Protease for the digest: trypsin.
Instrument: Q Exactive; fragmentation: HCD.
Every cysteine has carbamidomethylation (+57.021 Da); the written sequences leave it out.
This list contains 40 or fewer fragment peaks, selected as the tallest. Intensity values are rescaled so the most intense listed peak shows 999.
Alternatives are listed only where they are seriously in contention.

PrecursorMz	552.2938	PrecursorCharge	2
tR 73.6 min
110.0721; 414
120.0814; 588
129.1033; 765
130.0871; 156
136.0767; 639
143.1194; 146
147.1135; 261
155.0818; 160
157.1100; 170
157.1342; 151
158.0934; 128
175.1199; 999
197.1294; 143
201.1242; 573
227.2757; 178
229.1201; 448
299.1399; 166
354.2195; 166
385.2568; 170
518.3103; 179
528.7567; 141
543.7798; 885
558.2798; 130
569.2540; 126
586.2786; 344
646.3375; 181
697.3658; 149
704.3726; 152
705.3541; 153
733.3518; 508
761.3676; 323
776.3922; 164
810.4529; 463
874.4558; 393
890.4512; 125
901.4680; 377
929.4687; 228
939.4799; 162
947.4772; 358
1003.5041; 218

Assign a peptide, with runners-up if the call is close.
RGWGEFPVR
Estimated confidence: 0.99
Close rivals: n/a

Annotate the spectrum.
175.1199 is y1 | 543.7798 is p-17^2 | 120.0814 is imm(F) | 733.3518 is b6 | 229.1201 is b4^2 | 901.4680 is a8 | 947.4772 is y8 | 586.2786 is b5 | 929.4687 is b8 | 518.3103 is y4 | 157.1100 is y1-18 | 354.2195 is y3-17 | 705.3541 is a6 | 704.3726 is y6 | 197.1294 is internal-PV | 558.2798 is a5 | 158.0934 is y1-17 | 569.2540 is b5-17 | 890.4512 is y7